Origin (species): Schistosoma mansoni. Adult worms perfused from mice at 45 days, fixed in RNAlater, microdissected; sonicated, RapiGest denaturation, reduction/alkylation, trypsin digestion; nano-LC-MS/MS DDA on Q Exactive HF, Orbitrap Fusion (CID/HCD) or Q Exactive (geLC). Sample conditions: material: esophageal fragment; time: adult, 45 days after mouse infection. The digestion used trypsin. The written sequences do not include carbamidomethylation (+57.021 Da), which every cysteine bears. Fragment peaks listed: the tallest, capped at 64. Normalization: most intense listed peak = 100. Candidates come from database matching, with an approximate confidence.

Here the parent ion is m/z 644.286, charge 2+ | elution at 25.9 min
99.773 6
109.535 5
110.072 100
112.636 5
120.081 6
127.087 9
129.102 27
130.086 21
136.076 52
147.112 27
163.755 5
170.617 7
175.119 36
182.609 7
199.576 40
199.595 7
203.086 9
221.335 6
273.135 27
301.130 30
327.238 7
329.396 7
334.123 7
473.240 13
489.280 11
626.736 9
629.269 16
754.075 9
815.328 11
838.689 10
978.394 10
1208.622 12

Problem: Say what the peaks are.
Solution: 147.112 -> y1, 473.240 -> y3, 301.130 -> b2, 629.269 -> b5, 815.328 -> b7, 978.394 -> b8, 129.102 -> y1-H2O, 130.086 -> y1-NH3, 273.135 -> a2, 110.072 -> imm(H), 136.076 -> imm(Y)

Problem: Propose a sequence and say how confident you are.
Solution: HYEQAADYYK - very high, 99%

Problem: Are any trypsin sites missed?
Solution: Zero.